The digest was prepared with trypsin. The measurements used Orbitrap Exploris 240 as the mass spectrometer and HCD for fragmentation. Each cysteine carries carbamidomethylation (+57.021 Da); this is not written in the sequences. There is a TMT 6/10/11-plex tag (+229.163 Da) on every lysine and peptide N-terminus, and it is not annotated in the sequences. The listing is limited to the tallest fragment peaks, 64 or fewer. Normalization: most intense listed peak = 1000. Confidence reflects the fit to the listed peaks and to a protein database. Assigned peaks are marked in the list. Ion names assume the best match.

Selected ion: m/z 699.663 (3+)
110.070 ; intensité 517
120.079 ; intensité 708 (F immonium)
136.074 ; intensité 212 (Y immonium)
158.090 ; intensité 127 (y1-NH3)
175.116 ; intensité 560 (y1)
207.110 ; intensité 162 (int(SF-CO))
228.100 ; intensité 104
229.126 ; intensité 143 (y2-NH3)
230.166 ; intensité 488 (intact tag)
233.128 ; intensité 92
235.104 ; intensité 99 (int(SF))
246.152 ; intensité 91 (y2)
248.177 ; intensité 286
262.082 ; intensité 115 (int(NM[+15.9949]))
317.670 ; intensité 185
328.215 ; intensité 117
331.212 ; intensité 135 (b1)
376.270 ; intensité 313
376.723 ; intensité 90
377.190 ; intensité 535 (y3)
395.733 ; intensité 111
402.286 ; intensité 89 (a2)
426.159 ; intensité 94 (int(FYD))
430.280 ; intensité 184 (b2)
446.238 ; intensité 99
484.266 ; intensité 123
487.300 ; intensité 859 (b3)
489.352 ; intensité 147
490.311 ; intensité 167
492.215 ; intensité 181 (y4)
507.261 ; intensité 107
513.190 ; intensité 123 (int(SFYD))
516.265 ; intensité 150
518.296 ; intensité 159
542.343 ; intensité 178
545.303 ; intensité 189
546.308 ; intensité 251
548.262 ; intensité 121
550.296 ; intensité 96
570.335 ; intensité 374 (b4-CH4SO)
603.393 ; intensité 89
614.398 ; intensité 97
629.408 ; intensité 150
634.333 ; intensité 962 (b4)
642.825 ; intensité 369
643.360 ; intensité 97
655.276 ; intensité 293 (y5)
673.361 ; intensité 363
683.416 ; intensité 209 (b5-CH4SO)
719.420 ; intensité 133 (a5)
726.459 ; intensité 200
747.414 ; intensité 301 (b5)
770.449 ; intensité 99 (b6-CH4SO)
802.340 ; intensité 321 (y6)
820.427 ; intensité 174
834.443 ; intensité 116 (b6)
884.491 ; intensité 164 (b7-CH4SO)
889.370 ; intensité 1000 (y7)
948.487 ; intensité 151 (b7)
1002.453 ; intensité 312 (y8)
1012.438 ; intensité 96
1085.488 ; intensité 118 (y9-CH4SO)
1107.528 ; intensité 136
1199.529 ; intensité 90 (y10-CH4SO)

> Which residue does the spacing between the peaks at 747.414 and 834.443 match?
gap=87.029; residue=serine (S); residue mass=87.032

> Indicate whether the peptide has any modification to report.
Yes, specifically oxidation on M4 and oxidation on M8.

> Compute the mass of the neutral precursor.
2095.967 Da, found by subtracting 1.00728 from the m/z and multiplying the difference by 3.

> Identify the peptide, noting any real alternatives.
- TVGM[+15.9949]LSNM[+15.9949]ISFYDMAR - 99%

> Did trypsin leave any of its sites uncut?
Missed cleavages: none.

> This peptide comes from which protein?
V-type proton ATPase catalytic subunit A (Atp6v1a, P50516), residues 537 to 552.

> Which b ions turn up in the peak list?
b1, b2, b3, b4, b5, b6 and b7.